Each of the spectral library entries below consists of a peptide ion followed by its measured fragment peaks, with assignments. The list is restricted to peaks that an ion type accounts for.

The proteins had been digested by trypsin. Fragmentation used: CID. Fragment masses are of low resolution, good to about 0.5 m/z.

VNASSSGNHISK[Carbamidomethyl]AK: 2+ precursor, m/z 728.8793
mass:403.48 rel:185 label:y3
mass:490.38 rel:1000 label:y4
mass:491.51 rel:256 label:y4 isotope
mass:534.51 rel:181 label:y10-H2O 2+
mass:543.47 rel:142 label:y10 2+
mass:586.74 rel:521 label:y11 2+
mass:603.56 rel:387 label:y5
mass:740.52 rel:259 label:y6
mass:854.44 rel:546 label:b9 or y7
mass:894.54 rel:155 label:y8-NH3
mass:911.60 rel:504 label:y8
mass:912.63 rel:190 label:y8 isotope
mass:967.54 rel:609 label:b10
mass:968.52 rel:307 label:b10 isotope
mass:998.65 rel:560 label:y9
mass:999.65 rel:264 label:y9 isotope
mass:1054.58 rel:233 label:b11
mass:1085.66 rel:453 label:y10
mass:1086.67 rel:260 label:y10 isotope
mass:1155.67 rel:147 label:y11-NH3
mass:1172.67 rel:243 label:y11
mass:1173.61 rel:188 label:y11 isotope
mass:1239.67 rel:206 label:b12
mass:1243.72 rel:241 label:y12
mass:1244.70 rel:198 label:y12 isotope
How sure: strong